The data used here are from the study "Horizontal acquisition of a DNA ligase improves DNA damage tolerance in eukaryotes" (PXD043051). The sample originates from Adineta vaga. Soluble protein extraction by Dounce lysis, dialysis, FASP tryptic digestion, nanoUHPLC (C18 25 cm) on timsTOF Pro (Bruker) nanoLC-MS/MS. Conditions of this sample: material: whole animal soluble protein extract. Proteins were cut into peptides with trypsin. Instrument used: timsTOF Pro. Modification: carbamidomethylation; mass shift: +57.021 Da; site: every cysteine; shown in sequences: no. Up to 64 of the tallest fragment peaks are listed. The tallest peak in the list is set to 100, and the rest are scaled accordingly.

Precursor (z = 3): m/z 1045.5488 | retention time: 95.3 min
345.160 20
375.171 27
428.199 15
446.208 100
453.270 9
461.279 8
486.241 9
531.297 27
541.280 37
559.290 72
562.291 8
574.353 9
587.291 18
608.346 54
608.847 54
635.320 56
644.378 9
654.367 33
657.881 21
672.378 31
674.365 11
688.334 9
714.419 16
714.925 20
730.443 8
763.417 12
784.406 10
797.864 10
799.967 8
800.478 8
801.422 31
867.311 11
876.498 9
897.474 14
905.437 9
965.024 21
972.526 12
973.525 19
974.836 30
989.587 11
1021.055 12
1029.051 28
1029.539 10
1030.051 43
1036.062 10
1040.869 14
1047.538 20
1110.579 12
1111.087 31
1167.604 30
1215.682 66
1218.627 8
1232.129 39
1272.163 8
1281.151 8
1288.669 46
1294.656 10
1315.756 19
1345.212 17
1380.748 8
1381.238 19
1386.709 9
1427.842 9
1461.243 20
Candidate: TICAILENYQTDDGILVPE[Methyl]VLKPYMPK (confidence 70%)
Neutral mass: 3133.625 Da
Annotated peaks:
m/z 446.208: b4
m/z 559.290: b5
m/z 1215.682: y10
m/z 635.320: y5
m/z 608.847: y10^2 iso1
m/z 608.346: y10^2
m/z 1288.669: y22^2
m/z 1232.129: y21^2
m/z 541.280: b5-H2O
m/z 654.367: b6-H2O
m/z 672.378: b6
m/z 1111.087: y19^2 iso1
m/z 801.422: b7
m/z 1167.604: y20^2
m/z 1029.051: y18^2
m/z 531.297: a5
m/z 375.171: b3
m/z 965.024: y17^2
m/z 657.881: y11^2
m/z 714.925: y12^2 iso1
m/z 345.160: internal-ICA
m/z 1381.238: y24^2 iso1
m/z 1345.212: y23^2
m/z 714.419: y12^2
m/z 428.199: b4-H2O
m/z 1110.579: y19^2
m/z 763.417: y6
m/z 453.270: internal-LVPE[Methyl]
m/z 644.378: a6
m/z 1427.842: y12
m/z 876.498: y7
m/z 1380.748: y24^2